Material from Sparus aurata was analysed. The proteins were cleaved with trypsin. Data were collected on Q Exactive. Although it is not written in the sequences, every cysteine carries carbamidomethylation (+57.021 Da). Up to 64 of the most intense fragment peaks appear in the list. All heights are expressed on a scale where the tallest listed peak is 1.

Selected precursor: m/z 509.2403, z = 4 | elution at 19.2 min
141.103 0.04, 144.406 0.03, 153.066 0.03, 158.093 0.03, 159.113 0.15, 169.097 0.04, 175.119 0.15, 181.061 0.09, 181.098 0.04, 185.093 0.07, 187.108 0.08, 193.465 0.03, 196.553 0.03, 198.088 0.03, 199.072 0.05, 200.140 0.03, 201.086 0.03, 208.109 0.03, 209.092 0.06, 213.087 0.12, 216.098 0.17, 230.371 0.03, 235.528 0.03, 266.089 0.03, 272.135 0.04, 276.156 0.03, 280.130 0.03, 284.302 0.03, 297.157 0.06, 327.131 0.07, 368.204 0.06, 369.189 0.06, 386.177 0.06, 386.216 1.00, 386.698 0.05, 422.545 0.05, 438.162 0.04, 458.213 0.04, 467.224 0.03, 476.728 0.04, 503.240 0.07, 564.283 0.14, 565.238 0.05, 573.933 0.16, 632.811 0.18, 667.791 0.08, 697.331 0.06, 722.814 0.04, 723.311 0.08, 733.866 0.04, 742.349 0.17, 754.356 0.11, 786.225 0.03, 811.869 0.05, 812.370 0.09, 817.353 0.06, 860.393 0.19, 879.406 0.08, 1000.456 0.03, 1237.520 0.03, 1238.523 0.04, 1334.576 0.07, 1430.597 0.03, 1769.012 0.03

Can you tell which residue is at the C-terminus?
The residue is arginine (R).

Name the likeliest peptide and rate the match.
  VSQPDNEHGAVENRDPNR (prob. 0.99)

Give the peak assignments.
158.093: y1-NH3, 159.113: a2, 169.097: b2-H2O, 175.119: y1, 185.093: int(PD-CO), 187.108: b2, 198.088: int(SQ-H2O), 213.087: int(PD), 216.098: int(SQ), 272.135: y2-NH3, 297.157: b3-H2O, 327.131: int(PDN), 368.204: y3-H2O, 369.189: y3-NH3, 386.177: int(NRD), 386.216: y3, 503.240: y13^3, 564.283: y10^2, 573.933: y15^3, 632.811: y11^2, 697.331: y12^2, 754.356: y13^2, 811.869: y14^2, 812.370: y14^2 13C, 860.393: y15^2

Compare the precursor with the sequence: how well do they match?
That is an error of +0.5 ppm, since the calculated m/z is 509.2400.